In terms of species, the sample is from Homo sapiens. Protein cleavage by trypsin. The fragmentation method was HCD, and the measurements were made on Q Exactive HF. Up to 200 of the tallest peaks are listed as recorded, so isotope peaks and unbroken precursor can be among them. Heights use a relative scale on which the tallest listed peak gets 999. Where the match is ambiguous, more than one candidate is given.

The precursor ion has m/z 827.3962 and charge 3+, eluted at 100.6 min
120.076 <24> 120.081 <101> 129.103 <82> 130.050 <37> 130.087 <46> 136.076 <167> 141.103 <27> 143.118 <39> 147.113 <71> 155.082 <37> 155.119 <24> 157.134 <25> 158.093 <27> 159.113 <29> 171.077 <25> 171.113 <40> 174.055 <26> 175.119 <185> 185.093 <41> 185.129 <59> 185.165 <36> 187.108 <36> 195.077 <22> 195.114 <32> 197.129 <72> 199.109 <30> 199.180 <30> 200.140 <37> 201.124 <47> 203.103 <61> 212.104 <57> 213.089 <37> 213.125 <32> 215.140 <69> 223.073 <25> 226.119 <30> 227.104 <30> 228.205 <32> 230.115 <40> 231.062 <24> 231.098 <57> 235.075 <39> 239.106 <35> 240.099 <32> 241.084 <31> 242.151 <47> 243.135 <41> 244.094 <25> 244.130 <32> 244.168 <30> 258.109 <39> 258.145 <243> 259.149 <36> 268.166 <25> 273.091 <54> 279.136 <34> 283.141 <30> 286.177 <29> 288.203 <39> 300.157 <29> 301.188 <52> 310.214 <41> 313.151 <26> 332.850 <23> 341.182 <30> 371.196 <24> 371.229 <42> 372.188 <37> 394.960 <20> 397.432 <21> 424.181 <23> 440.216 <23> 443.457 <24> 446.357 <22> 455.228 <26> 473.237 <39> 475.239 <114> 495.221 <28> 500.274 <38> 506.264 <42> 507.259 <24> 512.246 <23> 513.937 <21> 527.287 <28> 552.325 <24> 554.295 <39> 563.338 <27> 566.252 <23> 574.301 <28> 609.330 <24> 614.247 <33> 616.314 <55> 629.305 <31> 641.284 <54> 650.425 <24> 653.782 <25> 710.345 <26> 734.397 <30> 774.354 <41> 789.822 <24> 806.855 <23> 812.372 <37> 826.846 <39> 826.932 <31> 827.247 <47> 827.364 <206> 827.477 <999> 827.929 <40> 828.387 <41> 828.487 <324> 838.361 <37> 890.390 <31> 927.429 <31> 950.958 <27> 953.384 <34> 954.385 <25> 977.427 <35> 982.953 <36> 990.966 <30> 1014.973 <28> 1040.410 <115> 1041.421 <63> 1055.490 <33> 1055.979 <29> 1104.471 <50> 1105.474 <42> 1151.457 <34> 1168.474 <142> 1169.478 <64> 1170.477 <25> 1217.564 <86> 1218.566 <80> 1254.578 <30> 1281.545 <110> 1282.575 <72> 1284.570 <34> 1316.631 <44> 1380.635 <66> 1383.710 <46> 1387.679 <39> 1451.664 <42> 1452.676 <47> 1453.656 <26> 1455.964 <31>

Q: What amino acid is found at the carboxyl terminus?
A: The residue is arginine (R).

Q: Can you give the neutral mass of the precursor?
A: (m/z − 1.00728) × 3 = 2479.167 Da.

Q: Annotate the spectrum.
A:
| m/z | ion |
|---|---|
| 136.076 | imm Y |
| 158.093 | y1-NH3 |
| 175.119 | y1 |
| 212.104 | internal-TGA-H2O |
| 226.119 | internal-ATA-H2O |
| 230.115 | internal-TGA |
| 242.151 | internal-AAV |
| 244.130 | internal-ATA |
| 258.145 | b3 |
| 259.149 | b3 isotope |
| 371.196 | internal-LEQ |
| 371.229 | b4 |
| 475.239 | y3 |
| 500.274 | b5 |
| 641.284 | y10++ |
| 774.354 | y6-CH4SO |
| 812.372 | y14++ |
| 838.361 | y6 |
| 953.384 | y7 |
| 954.385 | y7 isotope |
| 990.966 | y18++ |
| 1040.410 | y8 |
| 1041.421 | y8 isotope |
| 1055.490 | y19++ |
| 1104.471 | y9-CH4SO |
| 1105.474 | y9-CH4SO isotope |
| 1151.457 | y9-NH3 |
| 1168.474 | y9 |
| 1169.478 | y9 isotope |
| 1170.477 | y9 2nd isotope |
| 1217.564 | y10-CH4SO |
| 1218.566 | y10-CH4SO isotope |
| 1281.545 | y10 |
| 1316.631 | y11-CH4SO |
| 1380.635 | y11 |
| 1451.664 | y12 |
| 1452.676 | y12 isotope |

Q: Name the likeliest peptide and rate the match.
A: SGILEQTGATAAVLQSDTM[Oxidation]DHYR
Conf.: confident

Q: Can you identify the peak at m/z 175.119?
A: At m/z 175.119 the ion is y1, which denotes the last residue (R), charge 1+.

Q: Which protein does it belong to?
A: Acidic fibroblast growth factor intracellular-binding protein (FIBP, O43427), residues 39 to 61.

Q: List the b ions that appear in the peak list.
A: b3, b4 and b5.

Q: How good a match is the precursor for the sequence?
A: The calculated value is m/z 827.3956, and the resulting error is +0.7 ppm.